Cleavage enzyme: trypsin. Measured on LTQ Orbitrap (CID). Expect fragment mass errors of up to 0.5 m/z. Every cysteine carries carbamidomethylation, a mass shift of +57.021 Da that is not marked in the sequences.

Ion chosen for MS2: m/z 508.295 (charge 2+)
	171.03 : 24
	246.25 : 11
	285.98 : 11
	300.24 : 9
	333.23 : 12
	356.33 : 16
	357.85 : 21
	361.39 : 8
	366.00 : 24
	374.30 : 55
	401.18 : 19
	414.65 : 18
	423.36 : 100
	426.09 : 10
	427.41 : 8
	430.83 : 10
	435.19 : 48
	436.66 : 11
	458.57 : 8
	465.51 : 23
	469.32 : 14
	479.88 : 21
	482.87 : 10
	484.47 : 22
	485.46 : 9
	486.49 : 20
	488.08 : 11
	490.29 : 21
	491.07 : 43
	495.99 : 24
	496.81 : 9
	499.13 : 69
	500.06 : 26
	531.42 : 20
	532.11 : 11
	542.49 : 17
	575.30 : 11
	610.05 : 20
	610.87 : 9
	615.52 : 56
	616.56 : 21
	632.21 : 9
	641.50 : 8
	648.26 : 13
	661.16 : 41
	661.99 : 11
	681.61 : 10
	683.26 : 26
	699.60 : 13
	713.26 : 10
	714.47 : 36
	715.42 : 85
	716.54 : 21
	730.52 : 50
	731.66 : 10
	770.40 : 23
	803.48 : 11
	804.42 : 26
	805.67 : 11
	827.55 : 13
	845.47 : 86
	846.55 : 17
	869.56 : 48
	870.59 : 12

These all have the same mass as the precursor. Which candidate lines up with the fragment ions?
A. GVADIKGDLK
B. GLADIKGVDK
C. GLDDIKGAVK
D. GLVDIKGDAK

Answer: C

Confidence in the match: confident, 99%
Peak assignments:
  423.36 y8(2+)
  845.47 y8
  499.13 parent-H2O(2+)
  615.52 y6
  374.30 y4
  730.52 y7
  435.19 b9(2+)
  869.56 b9
  171.03 b2
  366.00 y7(2+)
  770.40 b8
  479.88 y9(2+)
  616.56 y6 M+1
  401.18 b4
  846.55 y8 M+1
  356.33 y4-H2O
  827.55 y8-H2O
  870.59 b9 M+1
  246.25 y2
  731.66 y7 M+1
  300.24 y3-NH3